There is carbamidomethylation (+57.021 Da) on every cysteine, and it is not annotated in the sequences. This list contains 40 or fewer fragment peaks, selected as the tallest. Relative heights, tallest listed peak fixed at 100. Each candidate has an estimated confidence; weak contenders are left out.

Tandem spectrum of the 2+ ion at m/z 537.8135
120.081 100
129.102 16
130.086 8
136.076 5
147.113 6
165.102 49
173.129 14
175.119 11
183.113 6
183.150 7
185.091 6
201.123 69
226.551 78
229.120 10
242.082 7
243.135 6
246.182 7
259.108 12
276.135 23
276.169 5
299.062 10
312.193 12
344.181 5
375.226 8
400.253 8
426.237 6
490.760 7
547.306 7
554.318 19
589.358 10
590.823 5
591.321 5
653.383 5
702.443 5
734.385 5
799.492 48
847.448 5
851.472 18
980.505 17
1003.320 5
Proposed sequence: FQPLTLEVK
Match probability: 0.99
Mods: none | Formula: C51H83N11O14 | Calculated mass: 1073.6121 Da | Bonds covered: 6 of 8 | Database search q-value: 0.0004 | Measured neutral mass: 1073.612 Da
Ions assigned: immonium F at 120.081, y1-H2O at 129.102, y1-NH3 at 130.086, y1 at 147.113, y2 at 246.182, b2-NH3 at 259.108, b2 at 276.135, internal PLT at 312.193, internal TLE at 344.181, y3 at 375.226, y7++ at 400.253, internal PLTLE at 554.318, y5 at 589.358, y6 at 702.443, y7 at 799.492

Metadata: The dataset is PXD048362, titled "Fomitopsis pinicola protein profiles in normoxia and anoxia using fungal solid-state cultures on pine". The analysed material came from Fomitopsis pinicola. The protein sample was treated with trypsin for digestion. Data were collected on Orbitrap Exploris 480.